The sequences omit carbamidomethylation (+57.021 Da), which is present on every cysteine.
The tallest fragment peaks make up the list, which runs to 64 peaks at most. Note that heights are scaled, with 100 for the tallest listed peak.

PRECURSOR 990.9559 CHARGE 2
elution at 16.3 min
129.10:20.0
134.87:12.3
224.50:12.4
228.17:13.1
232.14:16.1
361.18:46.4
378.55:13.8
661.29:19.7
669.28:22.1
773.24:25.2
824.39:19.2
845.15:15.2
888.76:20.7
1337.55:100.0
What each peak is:
232.14,y(2)
361.18,y(3)
661.29,y(6)
1337.55,y(12)
669.28,y(12)++
228.17,b(2)
Proposed peptide: VKEWTPCGPHQGQDEGR
Estimated confidence: fairly high, 90%
PTMs: only the fixed ones
Chemical formula: C83H125N27O28S
Matched intensity: 61%
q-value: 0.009
Order not fixed by the main ion series: V1-K2, E3-T5, P6-Q11, G12-D14, G16-R17

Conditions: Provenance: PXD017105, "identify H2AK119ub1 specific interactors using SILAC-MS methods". The sample was sourced from Homo sapiens. Experimental condition: strain: HEK293T; material: nuclear extract pull-down; extract: mononucleosome pull-down, in-gel digest; bait: H2AK119ub1 mononucleosome and unmodified H2A mononucleosome mixed. The enzyme used for digestion was trypsin. Instrument and fragmentation method: Q Exactive, HCD.